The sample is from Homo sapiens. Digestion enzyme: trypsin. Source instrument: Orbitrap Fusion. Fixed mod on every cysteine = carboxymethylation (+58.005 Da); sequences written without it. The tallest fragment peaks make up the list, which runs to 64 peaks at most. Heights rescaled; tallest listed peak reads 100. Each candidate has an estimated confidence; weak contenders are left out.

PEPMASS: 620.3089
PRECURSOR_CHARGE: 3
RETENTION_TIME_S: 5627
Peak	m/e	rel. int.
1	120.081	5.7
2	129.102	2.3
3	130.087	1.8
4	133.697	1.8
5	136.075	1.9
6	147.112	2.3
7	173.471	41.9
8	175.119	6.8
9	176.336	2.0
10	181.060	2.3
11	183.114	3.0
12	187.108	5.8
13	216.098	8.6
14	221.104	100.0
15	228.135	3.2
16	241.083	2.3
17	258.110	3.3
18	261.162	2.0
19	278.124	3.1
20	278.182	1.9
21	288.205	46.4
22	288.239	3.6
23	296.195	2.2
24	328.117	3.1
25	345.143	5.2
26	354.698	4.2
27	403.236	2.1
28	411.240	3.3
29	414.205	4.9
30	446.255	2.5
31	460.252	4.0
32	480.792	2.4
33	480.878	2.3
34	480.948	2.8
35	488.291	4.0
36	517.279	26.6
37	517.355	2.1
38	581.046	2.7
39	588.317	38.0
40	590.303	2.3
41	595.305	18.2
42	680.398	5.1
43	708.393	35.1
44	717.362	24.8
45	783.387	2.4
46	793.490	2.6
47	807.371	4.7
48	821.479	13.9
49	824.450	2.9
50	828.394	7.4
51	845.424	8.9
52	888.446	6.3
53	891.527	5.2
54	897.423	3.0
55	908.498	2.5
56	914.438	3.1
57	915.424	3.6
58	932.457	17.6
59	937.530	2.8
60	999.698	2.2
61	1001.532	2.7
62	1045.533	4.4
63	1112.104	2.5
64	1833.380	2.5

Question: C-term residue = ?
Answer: K (lysine).

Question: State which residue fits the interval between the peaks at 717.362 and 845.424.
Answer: Spacing 128.062 -> glutamine (Q), residue mass 128.059.

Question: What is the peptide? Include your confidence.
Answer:
- ELRNDWTVQEFFFK [almost certain, 99%]

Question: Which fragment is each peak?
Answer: y1 at 147.11; y4 at 588.32; y5 at 717.36; y6 at 845.42; y8 at 1045.53; b7 at 915.42; b12++ at 783.39; y1-H2O at 129.10; y1-NH3 at 130.09; y6-NH3 at 828.39; y6-H2O++ at 414.21; b7-H2O at 897.42; Imm-F at 120.08

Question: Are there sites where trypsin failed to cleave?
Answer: The peptide has 1, after R3.